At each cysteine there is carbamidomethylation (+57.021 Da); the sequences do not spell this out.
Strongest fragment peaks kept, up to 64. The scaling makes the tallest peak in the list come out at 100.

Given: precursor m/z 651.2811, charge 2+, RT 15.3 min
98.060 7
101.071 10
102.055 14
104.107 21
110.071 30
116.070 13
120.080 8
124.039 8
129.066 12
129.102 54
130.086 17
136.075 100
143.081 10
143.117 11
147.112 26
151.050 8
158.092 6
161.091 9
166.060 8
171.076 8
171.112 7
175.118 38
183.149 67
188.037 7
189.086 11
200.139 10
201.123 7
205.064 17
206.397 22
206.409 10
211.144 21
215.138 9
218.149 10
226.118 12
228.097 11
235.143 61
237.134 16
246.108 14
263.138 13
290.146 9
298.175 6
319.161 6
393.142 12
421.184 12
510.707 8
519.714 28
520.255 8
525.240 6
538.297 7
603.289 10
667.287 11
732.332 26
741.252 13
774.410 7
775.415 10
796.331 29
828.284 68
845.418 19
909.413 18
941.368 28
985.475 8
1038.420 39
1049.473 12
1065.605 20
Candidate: STGM(+15.99)IEM(+15.99)VMDR
Estimated probability: 99%
Elemental formula: C50H88N14O20S3
Theoretical neutral mass: 1300.5461 Da
Mass error: +1.2 ppm
Explained intensity: 24%
Cleavages seen: 9 of 10
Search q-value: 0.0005
Organism: Mus musculus
Order not shown by the fragments: S1-T2
Fragment annotation:
immonium E: 102.055
y1-NH3+: 158.092
a2+: 161.091
b2-H2O+: 171.076
y1+: 175.118
b2+: 189.086
b3-H2O+: 228.097
b3+: 246.108
y2+: 290.146
b4+: 393.142
y3+: 421.184
y4+: 520.255
y5-CH4SO+: 603.289
y5+: 667.287
y6-CH4SO+: 732.332
y6+: 796.331
y7-CH4SO+: 845.418
y7+: 909.413
y9-CH4SO+: 1049.473

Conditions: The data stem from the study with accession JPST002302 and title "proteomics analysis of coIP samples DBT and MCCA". The sample originates from Mus musculus. Digestion protease: trypsin. MS2 spectra: HCD, acquired on Q Exactive.